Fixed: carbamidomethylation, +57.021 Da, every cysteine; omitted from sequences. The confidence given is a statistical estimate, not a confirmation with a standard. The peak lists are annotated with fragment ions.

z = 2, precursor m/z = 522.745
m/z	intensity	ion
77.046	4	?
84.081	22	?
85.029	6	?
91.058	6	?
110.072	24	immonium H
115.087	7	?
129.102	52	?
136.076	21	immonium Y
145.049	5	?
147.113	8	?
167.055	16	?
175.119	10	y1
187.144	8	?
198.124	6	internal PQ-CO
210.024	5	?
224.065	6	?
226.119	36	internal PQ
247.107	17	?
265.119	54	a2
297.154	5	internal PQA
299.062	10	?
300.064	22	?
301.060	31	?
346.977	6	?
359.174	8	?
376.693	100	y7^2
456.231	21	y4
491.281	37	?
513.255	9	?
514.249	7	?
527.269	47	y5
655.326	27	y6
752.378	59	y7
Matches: {"EYPQASGHR": "confident"}
Modified residues: none
Intensity explained: 58%
From protein: Carbonic anhydrase (CAH1, Q9V396)
Residues: 19-27
Protein's organism: Drosophila melanogaster
Observed mass: 1043.475 Da

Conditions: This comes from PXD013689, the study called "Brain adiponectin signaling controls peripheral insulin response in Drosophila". Source species: Drosophila melanogaster. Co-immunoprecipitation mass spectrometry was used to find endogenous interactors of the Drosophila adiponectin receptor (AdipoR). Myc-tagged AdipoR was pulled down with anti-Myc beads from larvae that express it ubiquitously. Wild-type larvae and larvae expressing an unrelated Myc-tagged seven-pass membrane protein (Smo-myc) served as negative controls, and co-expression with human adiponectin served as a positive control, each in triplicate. Sample conditions: material: whole larvae lysate; extract: anti-Myc immunoprecipitation. Protein digestion was performed with trypsin. The instrument used was Q Exactive.